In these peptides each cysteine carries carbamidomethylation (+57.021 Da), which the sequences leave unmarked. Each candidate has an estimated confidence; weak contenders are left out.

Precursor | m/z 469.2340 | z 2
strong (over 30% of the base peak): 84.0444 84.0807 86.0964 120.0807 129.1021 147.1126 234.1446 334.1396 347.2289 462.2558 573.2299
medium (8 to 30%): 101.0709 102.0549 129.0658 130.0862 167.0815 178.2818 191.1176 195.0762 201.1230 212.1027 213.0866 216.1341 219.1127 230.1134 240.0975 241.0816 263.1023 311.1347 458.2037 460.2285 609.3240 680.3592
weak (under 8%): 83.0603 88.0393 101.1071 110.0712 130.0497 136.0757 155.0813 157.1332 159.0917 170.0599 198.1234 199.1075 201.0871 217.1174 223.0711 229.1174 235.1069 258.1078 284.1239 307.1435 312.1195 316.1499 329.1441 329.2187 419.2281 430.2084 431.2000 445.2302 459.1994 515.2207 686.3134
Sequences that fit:
1) QEAFDISK	almost certain
Mods: none | Monoisotopic mass: 936.4553 Da | Mass error: -1.9 ppm | Share of listed intensity explained: 83% | Bond coverage: 6 of 7 | Protein: 14-3-3 protein theta (YWHAQ, P27348) | Location: 150-157 | Protein's organism: Homo sapiens | Precursor neutral mass: 936.453 Da | Peptide ends: one end was not made by the enzyme
Peak labels:
mz,ion
147.1126,y1
234.1446,y2
347.2289,y3
462.2558,y4
609.3240,y5
680.3592,y6
258.1078,b2
329.1441,b3
129.1021,y1-H2O
130.0862,y1-NH3
216.1341,y2-H2O
217.1174,y2-NH3
329.2187,y3-H2O
445.2302,y4-NH3
240.0975,b2-H2O
241.0816,b2-NH3
311.1347,b3-H2O
312.1195,b3-NH3
458.2037,b4-H2O
573.2299,b5-H2O
686.3134,b6-H2O
101.0709,a1
230.1134,a2
460.2285,precursor-H2O^2
191.1176,int. AF-CO
201.0871,int. EA
201.1230,int. IS
219.1127,int. AF
229.1174,int. DI
235.1069,int. FD-CO
263.1023,int. FD
316.1499,int. DIS
334.1396,int. AFD
84.0444,E-H2O immonium
84.0807,K-NH3 immonium
86.0964,L/I immonium
88.0393,D immonium
101.1071,K immonium
102.0549,E immonium
120.0807,F immonium

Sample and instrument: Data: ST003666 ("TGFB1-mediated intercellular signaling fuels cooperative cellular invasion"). Sample species: Homo sapiens. Sample conditions: material: conditioned medium; strain: leader subpopulation. The digestion used trypsin. Instrument = Thermo Orbitrap Fusion Lumos Tribrid; fragmentation = HCD.